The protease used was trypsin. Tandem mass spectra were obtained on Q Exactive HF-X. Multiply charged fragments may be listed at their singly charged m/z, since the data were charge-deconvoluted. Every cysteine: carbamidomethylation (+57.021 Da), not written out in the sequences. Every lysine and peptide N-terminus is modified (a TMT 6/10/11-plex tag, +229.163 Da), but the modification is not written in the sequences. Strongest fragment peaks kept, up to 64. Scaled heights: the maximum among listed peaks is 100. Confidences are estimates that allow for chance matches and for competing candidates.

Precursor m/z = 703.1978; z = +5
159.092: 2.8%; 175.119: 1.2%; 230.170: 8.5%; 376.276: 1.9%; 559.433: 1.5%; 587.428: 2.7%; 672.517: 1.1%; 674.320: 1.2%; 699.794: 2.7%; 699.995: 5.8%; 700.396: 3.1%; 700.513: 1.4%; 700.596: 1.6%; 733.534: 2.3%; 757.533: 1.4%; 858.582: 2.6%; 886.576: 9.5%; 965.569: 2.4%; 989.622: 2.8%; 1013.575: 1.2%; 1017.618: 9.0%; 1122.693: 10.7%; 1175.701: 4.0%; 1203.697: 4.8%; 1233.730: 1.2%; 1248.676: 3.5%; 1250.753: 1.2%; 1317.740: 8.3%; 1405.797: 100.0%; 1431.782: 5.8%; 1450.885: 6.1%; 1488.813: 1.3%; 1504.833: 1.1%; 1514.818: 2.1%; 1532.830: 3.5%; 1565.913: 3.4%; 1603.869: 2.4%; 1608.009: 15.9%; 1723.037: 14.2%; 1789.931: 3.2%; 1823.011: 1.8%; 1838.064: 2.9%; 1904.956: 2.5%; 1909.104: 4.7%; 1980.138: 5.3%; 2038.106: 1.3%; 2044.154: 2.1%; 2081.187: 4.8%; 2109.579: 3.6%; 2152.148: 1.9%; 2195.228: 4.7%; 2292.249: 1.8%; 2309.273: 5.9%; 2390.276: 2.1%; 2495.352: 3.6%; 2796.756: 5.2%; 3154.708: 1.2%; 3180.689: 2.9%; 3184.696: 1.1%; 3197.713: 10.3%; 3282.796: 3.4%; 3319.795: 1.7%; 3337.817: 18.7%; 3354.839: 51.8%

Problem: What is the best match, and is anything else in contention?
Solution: KLGEMWNNTAADDKQPYEKK - almost certain

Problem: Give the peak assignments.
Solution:
imm(W)	159.092
whole tag	230.170
y1+	376.276
a1+	559.433
b1+	587.428
a2+	672.517
precursor-NH3^5	699.794
precursor-NH3^5 isotope	699.995
b2+	700.513
y2+	733.534
b3+	757.533
a4+	858.582
b4+	886.576
a5+	989.622
b5+	1017.618
y5+	1122.693
a6+	1175.701
b6+	1203.697
y6-NH3+	1233.730
y6+	1250.753
b7+	1317.740
b8+	1431.782
a9+	1504.833
b9-H2O+	1514.818
b9+	1532.830
b10+	1603.869
y7+	1608.009
y8+	1723.037
b12+	1789.931
y9+	1838.064
b13+	1904.956
y10+	1909.104
y11+	1980.138
y12+	2081.187
y13+	2195.228
y14-NH3+	2292.249
y14+	2309.273
b15+	2390.276
y15+	2495.352

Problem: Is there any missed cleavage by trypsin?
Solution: 3; cleavage was missed after K1, K14 and K19.

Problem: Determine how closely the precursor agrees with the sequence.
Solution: The calculated m/z is 703.1977, so the error is +0.2 ppm.

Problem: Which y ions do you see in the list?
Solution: y1, y2, y5, y6, y7, y8, y9, y10, y11, y12, y13, y14 and y15.

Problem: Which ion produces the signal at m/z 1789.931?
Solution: The ion at m/z 1789.931 is b12+, corresponding to the first 12 residues (KLGEMWNNTAAD), charge 1+.